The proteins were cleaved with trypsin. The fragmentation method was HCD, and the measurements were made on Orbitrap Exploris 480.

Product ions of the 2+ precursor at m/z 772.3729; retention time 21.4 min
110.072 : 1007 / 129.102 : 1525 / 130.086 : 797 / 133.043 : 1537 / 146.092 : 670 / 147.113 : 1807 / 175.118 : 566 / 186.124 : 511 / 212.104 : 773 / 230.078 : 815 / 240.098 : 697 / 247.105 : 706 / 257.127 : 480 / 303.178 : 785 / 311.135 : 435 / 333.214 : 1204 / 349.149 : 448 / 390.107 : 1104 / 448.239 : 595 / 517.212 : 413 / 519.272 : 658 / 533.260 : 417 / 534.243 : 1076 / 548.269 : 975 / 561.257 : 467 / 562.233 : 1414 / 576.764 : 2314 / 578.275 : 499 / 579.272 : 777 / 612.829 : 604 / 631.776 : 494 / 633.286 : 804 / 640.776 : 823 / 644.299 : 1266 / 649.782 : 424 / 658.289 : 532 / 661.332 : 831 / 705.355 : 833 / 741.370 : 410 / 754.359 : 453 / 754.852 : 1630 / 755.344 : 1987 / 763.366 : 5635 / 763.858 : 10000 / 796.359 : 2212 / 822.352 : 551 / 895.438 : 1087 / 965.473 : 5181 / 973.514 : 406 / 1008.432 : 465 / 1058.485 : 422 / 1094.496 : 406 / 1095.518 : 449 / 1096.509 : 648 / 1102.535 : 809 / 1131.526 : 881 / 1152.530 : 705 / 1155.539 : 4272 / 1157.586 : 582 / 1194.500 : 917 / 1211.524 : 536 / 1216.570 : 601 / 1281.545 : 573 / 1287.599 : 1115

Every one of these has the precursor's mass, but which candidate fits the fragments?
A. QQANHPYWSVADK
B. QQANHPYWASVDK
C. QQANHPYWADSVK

QQANHPYWADSVK, option C.

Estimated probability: 0.99
What each peak is: 147.113 -> y1, 333.214 -> y3, 448.239 -> y4, 519.272 -> y5, 705.355 -> y6, 965.473 -> y8, 1102.535 -> y9, 1216.570 -> y10, 1287.599 -> y11, 644.299 -> y11^2+, 257.127 -> b2, 579.272 -> b5, 1096.509 -> b9, 1211.524 -> b10, 649.782 -> b11^2+, 129.102 -> y1-18, 130.086 -> y1-17, 240.098 -> b2-17, 311.135 -> b3-17, 561.257 -> b5-18, 562.233 -> b5-17, 822.352 -> b7-17, 1008.432 -> b8-17, 1194.500 -> b10-17, 1281.545 -> b11-17, 640.776 -> b11-18^2+, 763.366 -> p-18^2+, 763.858 -> p-17^2+, 110.072 -> Imm-H
Probably co-isolated: DNC[Carbamidomethyl]PYVYNTDQR, 2+, precursor 772.83. Ions: 175.118 -> y1, 230.078 -> b2, 303.178 -> y2, 390.107 -> b3, 796.359 -> y6, 1058.485 -> y8, 1155.539 -> y9